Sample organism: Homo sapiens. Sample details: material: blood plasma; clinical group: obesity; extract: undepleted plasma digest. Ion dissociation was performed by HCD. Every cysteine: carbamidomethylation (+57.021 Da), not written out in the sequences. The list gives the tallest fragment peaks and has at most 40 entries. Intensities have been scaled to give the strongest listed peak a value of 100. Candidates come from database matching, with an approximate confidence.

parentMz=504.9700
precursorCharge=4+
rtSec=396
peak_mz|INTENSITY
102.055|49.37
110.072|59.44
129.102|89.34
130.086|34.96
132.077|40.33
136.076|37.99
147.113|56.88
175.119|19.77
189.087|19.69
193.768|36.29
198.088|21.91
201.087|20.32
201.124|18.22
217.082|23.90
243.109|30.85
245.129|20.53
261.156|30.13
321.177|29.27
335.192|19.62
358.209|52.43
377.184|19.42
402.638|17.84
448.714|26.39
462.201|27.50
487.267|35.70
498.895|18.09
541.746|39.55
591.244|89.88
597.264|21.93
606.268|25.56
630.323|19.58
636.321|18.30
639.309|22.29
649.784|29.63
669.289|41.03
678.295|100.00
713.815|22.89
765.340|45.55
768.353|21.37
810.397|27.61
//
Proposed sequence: KM(+15.99)ADEAGSEADHEGTHSTK, probability 0.99
Chemical formula: C79H125N25O35S | Calculated mass: 2015.8491 Da | Backbone bonds with an ion: 10 of 18 | Source protein: Fibrinogen alpha chain (FGA, P02671) | Residues: 602-620 | Residues whose order the peaks leave open: K1-D4, A10-D11, H12-E13, G14-H16, S17-T18
Fragment matches:
102.055,E immonium
110.072,H immonium
129.102,y1-18
130.086,y1-17
147.113,y1
189.087,ST internal
201.087,EA internal
217.082,SE internal
335.192,y3
448.714,y8^2+
462.201,b4
541.746,y10^2+
591.244,b5
597.264,y11-18^2+
606.268,y11^2+
630.323,y6
649.784,y12^2+
669.289,y13-18^2+
678.295,y13^2+
713.815,y14^2+